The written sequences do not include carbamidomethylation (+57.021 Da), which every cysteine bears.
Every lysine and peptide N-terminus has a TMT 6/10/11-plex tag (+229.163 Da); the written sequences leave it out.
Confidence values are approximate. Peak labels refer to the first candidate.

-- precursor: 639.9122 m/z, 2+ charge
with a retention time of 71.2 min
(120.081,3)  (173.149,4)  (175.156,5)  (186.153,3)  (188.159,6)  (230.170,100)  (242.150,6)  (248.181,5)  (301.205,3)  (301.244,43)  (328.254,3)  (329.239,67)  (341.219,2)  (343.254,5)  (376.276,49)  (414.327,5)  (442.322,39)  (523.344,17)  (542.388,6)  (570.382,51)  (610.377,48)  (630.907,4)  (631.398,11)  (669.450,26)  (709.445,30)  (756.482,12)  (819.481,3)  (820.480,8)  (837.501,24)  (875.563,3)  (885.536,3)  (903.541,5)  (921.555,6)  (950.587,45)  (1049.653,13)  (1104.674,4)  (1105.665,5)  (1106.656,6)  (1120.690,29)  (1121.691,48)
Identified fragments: 376.28 = y1, 523.34 = y2, 610.38 = y3, 709.45 = y4, 837.50 = y5, 950.59 = y6, 329.24 = b1, 442.32 = b2, 570.38 = b3, 669.45 = b4, 756.48 = b5, 820.48 = y5-17, 885.54 = b6-18, 301.24 = a1, 414.33 = a2, 542.39 = a3, 630.91 = precursor-18^2, 631.40 = precursor-17^2, 242.15 = int(LQ), 341.22 = int(LQV), 120.08 = imm(F), 230.17 = whole tag
Ranked matches:
  VLQVSFK - high, 99%
Modifications: only the fixed ones
Formula: C55[13C]8H105N11[15N]2O14
Monoisotopic mass: 1277.8113 Da
Precursor mass error: -1.1 ppm
Share of listed intensity explained: 79%
Bonds covered: 6 of 6
Residues the ladder does not order: none

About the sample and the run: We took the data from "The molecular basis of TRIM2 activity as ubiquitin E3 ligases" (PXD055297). Species in the dataset: Homo sapiens and Mus musculus. Sample conditions: method: TMT isobaric labelling, high pH reversed-phase fractionation, nanoLC-MS/MS DDA; fraction: fraction 7. Proteolysis was carried out with trypsin. The spectra were recorded with HCD fragmentation.